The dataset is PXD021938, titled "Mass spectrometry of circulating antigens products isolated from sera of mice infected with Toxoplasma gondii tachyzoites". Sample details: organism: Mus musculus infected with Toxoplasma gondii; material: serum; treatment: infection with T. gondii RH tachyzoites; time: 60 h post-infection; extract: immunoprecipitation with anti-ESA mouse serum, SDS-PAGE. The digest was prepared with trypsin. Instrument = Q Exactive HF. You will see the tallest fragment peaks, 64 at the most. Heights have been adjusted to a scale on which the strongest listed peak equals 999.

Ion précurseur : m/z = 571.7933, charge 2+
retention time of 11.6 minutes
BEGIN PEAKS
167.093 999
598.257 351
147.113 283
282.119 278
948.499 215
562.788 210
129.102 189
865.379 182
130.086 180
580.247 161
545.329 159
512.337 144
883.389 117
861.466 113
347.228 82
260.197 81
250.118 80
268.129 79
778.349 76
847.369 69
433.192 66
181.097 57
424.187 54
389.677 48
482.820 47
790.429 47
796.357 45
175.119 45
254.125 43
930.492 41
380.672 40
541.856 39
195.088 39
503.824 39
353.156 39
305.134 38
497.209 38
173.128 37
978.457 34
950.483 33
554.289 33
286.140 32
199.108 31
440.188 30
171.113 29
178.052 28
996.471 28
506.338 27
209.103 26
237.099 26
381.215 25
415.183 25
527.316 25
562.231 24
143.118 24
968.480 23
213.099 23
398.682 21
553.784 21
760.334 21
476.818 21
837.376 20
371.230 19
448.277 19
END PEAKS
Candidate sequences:
1. H(cam)SASGTPTSIK (likely)
2. (cam)-HSASGTPTSIK (unlikely)
These differ only in where the modification sits.
Peak annotations (top candidate): 129.102 [y1-H2O], 130.086 [y1-NH3], 147.113 [y1], 167.093 [a1], 171.113 [int TP-CO], 181.097 [int TP-H2O], 199.108 [int TP], 254.125 [a2], 260.197 [y2], 268.129 [int PTS-H2O], 282.119 [b2], 286.140 [int PTS], 347.228 [y3], 353.156 [b3], 389.677 [b8-H2O 2+], 398.682 [b8 2+], 433.192 [b9-H2O 2+], 440.188 [b4], 448.277 [y4], 497.209 [b5], 527.316 [y5-H2O], 545.329 [y5], 562.788 [prec-H2O 2+], 580.247 [b6-H2O], 598.257 [b6], 778.349 [b8-H2O], 790.429 [y8], 796.357 [b8], 861.466 [y9], 865.379 [b9-H2O], 883.389 [b9], 930.492 [y10-H2O], 948.499 [y10], 968.480 [a10], 978.457 [b10-H2O], 996.471 [b10]